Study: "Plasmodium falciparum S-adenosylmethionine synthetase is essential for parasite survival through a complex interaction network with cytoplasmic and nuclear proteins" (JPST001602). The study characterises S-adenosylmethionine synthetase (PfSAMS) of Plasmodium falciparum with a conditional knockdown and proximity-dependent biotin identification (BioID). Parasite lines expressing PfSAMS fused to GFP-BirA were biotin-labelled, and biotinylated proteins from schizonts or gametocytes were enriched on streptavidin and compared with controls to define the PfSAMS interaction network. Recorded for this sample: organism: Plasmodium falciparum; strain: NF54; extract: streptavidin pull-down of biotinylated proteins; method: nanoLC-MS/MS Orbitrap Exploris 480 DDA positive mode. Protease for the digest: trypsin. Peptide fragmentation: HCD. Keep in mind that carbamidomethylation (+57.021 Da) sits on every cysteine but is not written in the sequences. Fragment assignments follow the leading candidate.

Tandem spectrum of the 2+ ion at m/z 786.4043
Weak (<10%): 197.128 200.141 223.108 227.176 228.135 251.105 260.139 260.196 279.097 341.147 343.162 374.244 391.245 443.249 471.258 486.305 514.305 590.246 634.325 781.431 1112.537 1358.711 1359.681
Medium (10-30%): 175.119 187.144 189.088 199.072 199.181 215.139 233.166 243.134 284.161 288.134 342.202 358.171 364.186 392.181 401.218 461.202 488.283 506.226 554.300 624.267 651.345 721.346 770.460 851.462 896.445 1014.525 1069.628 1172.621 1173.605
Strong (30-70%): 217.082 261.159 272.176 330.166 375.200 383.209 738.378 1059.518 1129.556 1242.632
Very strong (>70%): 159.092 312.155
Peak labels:
* 261.159 = y(2) +NK
* 375.200 = y(3) +N
* 488.283 = y(4) +L
* 651.345 = y(5) +Y
* 738.378 = y(6) +S
* 851.462 = y(7) +I
* 1014.525 = y(8) +Y
* 1129.556 = y(9) +D
* 1242.632 = y(10) +I
* 217.082 = b(2) +DT
* 330.166 = b(3) +I
* 443.249 = b(4) +I
* 721.346 = b(6) +DY
* 358.171 = y(3)-NH3
* 471.258 = y(4)-NH3
* 634.325 = y(5)-NH3
* 1112.537 = y(9)-NH3
* 199.072 = b(2)-H2O
* 312.155 = b(3)-H2O
* 189.088 = a(2)
* 187.144 = int. TI-CO
* 197.128 = int. TI-H2O
* 199.181 = int. II-CO
* 200.141 = int. LN-CO
* 215.139 = int. TI
* 223.108 = int. SY-CO
* 227.176 = int. II
* 228.135 = int. LN
* 251.105 = int. SY
* 279.097 = int. DY
* 342.202 = int. IID
* 364.186 = int. YIS
* 392.181 = int. IDY
Peptide: DTIIDYISYLNNK
Conf.: very strong
Mods: none | Elemental formula: C71H110N16O24 | Monoisotopic mass: 1570.7879 Da | Error: +3.9 ppm | Bond coverage: 10 of 12 | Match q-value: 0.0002 | Observed mass: 1570.794 Da